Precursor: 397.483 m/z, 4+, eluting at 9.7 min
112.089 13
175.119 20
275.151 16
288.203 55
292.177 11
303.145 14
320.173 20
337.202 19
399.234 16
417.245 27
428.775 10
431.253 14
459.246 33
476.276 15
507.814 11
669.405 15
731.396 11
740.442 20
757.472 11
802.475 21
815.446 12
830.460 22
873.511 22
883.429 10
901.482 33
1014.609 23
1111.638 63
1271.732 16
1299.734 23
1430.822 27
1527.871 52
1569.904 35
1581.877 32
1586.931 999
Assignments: 175.119 y1 +R | 288.203 y2 +I | 417.245 y3 +E | 757.472 y6 +ALR | 428.775 y7++ +V | 1111.638 y10 +PGT | 1430.822 y12 +YR | 320.173 b2 +RY | 476.276 b3 +R | 731.396 b6 +PGT | 830.460 b7 +V | 901.482 b8 +A | 1014.609 b9 +L | 1299.734 b11 +RE | 399.234 y3-H2O | 669.405 y5-NH3 | 740.442 y6-NH3 | 303.145 b2-NH3 | 459.246 b3-NH3 | 292.177 a2 | 802.475 a7 | 873.511 a8 | 1271.732 a11 | 1586.931 precursor | 112.089 imm R-NH3
Plausible peptides:
1. RYRPGTVALREIR 99%
Modified residues: none | Calculated mass: 1585.9165 Da | Matched intensity: 88% | Cleavages seen: 10 of 12 | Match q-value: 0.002 | Order not shown by the fragments: P4-T6

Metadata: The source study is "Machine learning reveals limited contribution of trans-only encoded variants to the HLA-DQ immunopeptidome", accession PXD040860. Sample source (organism): Homo sapiens. Conditions of this sample: run type: fraction series; strain: IHW09072; material: HLA-homozygous B lymphoblastoid cells; medium: RPMI with 15% fetal bovine serum and sodium pyruvate; extract: HLA-DQ-bound peptides (SPVL3 antibody affinity eluate); fraction: RP-HPLC fraction 19. Undigested sample; no protease applied. Which instrument? TripleTOF 5600.